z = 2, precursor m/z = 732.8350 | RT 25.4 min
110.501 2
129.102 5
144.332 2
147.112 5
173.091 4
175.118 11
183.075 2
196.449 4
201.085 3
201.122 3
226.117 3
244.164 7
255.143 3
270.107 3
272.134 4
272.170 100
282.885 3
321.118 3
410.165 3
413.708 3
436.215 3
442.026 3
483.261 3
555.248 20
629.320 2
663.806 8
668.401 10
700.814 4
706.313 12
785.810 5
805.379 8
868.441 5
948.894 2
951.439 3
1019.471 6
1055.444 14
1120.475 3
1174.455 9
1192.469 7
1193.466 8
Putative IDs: {"EASSADVVSC(cam)SQPK": 0.90}
Molecular formula: C58H97N17O25S | Calculated monoisotopic mass: 1463.6562 Da | Precursor error: -0.5 ppm | Intensity explained: 18% | Protein match: TP53-binding protein 1 (TP53BP1, A0A671WCW3) | Position in protein: 546-559 | Taxon: Sparus aurata | Neutral mass: 1463.655 Da
Interpreted peaks:
| m/z | ion |
|---|---|
| 706.313 | y6 |
| 805.379 | y7 |
| 244.164 | y2 |
| 1019.471 | y9 |
| 147.112 | y1 |
| 129.102 | y1-H2O |
| 173.091 | a2 |
| 201.085 | b2 |
| 270.107 | b3-H2O |
| 183.075 | b2-H2O |

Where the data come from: The sample was sourced from Sparus aurata. Conditions of this sample: material: skin mucus; treatment: repeated net-handling. The sample was digested using trypsin. Which instrument? Q Exactive.